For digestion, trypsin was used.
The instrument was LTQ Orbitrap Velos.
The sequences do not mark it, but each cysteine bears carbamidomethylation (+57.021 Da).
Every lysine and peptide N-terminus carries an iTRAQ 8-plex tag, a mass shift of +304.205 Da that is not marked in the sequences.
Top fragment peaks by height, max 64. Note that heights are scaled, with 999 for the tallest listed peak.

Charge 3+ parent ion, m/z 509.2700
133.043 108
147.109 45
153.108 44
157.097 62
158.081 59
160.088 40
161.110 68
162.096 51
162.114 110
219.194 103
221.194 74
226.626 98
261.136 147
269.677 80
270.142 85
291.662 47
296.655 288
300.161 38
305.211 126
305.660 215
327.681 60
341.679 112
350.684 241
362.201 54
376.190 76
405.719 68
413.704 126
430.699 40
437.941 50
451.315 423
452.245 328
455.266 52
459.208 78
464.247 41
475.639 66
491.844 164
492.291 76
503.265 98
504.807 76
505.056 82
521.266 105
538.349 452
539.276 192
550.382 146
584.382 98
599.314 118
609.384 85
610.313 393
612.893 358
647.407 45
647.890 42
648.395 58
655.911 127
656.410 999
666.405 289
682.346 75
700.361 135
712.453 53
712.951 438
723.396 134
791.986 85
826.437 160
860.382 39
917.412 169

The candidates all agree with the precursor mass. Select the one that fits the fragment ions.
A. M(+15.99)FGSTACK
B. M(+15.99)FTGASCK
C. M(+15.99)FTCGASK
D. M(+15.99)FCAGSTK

Option C.

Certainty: confident, 99%
Ion assignments:
m/z 538.349: y2
m/z 451.315: y1
m/z 452.245: b1
m/z 666.405: y4
m/z 917.412: b5
m/z 826.437: y5
m/z 700.361: b3
m/z 305.211: tag ion
m/z 599.314: b2
m/z 133.043: imm(C(cam))
m/z 503.265: prec-H2O+++
m/z 609.384: y3
m/z 269.677: y2++
m/z 682.346: b3-H2O
m/z 648.395: y4-H2O
m/z 464.247: y6++
m/z 860.382: b4